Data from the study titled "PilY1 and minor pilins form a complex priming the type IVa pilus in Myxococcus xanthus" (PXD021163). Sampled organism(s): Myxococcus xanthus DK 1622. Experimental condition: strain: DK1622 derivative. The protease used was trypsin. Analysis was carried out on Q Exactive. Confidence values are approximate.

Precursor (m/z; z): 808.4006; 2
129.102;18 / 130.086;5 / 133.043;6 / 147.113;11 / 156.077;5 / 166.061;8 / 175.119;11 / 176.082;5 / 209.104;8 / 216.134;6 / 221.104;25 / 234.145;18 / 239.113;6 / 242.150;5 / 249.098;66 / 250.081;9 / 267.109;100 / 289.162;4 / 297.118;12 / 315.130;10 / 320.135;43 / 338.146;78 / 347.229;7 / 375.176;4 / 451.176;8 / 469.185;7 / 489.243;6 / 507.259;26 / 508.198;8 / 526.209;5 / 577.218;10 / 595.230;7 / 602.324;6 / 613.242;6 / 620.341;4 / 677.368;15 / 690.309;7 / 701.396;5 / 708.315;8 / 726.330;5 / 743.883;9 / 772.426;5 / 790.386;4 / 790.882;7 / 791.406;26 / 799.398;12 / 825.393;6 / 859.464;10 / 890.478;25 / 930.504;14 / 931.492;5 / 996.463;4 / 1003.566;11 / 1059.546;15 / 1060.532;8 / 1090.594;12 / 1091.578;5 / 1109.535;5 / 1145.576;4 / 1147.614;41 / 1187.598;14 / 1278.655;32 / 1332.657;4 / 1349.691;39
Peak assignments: 147.113 y1, 234.145 y2, 347.229 y3, 507.259 y4, 620.341 y5, 677.368 y6, 791.406 y7, 890.478 y8, 1003.566 y9, 1090.594 y10, 1147.614 y11, 1278.655 y12, 1349.691 y13, 743.883 y14^2, 267.109 b2, 338.146 b3, 469.185 b4, 526.209 b5, 613.242 b6, 726.330 b7, 825.393 b8, 996.463 b10, 1109.535 b11, 129.102 y1-H2O, 130.086 y1-NH3, 216.134 y2-H2O, 1332.657 y13-NH3, 249.098 b2-H2O, 320.135 b3-H2O, 451.176 b4-H2O, 508.198 b5-H2O, 595.230 b6-H2O, 708.315 b7-H2O, 239.113 a2, 799.398 precursor-H2O^2, 209.104 internal-HA, 133.043 imm. C(cam)
Peptide: EHAMGSIVNGLC[Carbamidomethyl]LSK
Confidence: 99%
Molecular formula: C67H114N20O22S2
Calculated mass: 1614.7858 Da
Explained intensity: 76%
Cleavages seen: 14 of 14
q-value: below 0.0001
From protein: Transketolase (tkt, Q1CVV7)
Order taken from the database: none